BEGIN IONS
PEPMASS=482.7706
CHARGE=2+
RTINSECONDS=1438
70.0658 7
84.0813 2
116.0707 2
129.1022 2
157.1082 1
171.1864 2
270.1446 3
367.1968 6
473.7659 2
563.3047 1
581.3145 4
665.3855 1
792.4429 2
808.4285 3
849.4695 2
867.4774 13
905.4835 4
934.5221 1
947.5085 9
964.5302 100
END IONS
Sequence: RPRTSPPGP - 0.80 / RAKQNPPGP - 0.15
Different peptides fit this precursor.
Observed mass: 963.527 Da
Marked peaks under the best match: 116.0707 (y1); 270.1446 (y3); 367.1968 (y4); 808.4285 (y8); 792.4429 (b7); 849.4695 (b8); 581.3145 (b5-NH3); 473.7659 (precursor-H2O++); 964.5302 (precursor); 70.0658 (P immonium)

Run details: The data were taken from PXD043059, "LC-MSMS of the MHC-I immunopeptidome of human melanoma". Sample from Homo sapiens. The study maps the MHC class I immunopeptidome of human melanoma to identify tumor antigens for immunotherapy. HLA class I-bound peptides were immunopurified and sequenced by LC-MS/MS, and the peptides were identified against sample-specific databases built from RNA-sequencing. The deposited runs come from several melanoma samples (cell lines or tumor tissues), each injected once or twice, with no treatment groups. Sample details: extract: MHC class I immunoprecipitated peptides. A protease was not used on the sample before the peptides were measured. The mass spectrometer was orbitrap.